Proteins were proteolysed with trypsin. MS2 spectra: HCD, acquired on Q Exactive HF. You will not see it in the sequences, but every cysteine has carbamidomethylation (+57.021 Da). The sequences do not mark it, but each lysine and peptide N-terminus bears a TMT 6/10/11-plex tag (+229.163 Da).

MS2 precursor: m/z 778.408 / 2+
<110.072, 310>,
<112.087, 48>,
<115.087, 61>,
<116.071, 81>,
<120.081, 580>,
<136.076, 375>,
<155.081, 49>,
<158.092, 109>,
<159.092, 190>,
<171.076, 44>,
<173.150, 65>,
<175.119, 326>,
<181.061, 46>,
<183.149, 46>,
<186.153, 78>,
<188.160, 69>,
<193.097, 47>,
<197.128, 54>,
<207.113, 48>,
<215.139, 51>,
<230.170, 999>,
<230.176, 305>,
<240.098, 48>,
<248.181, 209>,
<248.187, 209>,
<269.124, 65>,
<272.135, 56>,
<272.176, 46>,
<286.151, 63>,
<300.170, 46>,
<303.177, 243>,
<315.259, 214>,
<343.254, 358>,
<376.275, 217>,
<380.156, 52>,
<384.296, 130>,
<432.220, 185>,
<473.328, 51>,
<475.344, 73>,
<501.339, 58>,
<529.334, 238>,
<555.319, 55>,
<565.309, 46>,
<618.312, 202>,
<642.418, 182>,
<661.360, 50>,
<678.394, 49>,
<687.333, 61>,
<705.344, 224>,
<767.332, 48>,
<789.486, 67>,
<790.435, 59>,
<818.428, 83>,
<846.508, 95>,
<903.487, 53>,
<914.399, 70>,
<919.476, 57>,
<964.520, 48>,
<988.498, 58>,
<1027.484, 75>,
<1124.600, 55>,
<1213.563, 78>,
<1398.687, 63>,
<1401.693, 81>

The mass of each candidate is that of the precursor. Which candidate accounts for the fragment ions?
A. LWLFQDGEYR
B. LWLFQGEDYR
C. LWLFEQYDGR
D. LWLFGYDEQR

The answer is D.

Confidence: 99%
Fragment assignments:
- 112.087: immonium R-NH3
- 120.081: immonium F
- 136.076: immonium Y
- 158.092: y1-NH3
- 159.092: immonium W
- 175.119: y1
- 230.170: whole tag
- 272.176: int. WL-CO
- 286.151: y2-NH3
- 300.170: int. WL
- 303.177: y2
- 315.259: a1
- 343.254: b1
- 432.220: y3
- 501.339: a2
- 529.334: b2
- 642.418: b3
- 767.332: y6
- 789.486: b4
- 846.508: b5
- 914.399: y7
- 1027.484: y8
- 1124.600: b7
- 1213.563: y9